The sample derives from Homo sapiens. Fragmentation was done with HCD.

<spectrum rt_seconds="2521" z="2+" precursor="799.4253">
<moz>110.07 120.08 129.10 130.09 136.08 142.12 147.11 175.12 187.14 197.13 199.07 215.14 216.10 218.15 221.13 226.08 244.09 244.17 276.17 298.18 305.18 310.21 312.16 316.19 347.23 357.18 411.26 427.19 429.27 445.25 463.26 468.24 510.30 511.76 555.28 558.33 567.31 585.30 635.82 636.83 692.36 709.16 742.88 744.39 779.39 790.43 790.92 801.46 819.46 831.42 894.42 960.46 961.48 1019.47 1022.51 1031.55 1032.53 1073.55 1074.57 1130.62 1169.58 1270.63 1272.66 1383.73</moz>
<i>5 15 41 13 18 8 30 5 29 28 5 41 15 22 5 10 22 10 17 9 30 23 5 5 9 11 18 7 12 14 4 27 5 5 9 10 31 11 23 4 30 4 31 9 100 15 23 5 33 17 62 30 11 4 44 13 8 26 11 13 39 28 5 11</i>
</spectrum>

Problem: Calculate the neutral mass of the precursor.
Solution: The expression (m/z − 1.00728) × 2 evaluates to 1596.836 Da.

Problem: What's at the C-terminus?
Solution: Lysine, symbol K.

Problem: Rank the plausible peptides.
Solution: ITLTFKDPDVYSAK
P(correct): 99%

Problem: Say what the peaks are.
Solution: 120.08 [imm F]; 129.10 [y1-H2O]; 130.09 [y1-NH3]; 136.08 [imm Y]; 147.11 [y1]; 187.14 [a2]; 197.13 [b2-H2O]; 215.14 [b2]; 218.15 [y2]; 276.17 [int. FK]; 298.18 [int. TLT-H2O]; 305.18 [y3]; 310.21 [b3-H2O]; 312.16 [int. PDV]; 316.19 [int. TLT]; 411.26 [b4-H2O]; 429.27 [b4]; 463.26 [int. TLTF]; 468.24 [y4]; 511.76 [y9++]; 558.33 [b5-H2O]; 567.31 [y5]; 635.82 [y11++]; 692.36 [y12++]; 742.88 [y13++]; 779.39 [y7]; 790.92 [precursor-NH3++]; 801.46 [b7-H2O]; 819.46 [b7]; 894.42 [y8]; 1022.51 [y9]; 1169.58 [y10]; 1270.63 [y11]; 1383.73 [y12]

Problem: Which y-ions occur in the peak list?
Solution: y1, y2, y3, y4, y5, y7, y8, y9, y10, y11, y12 and y13.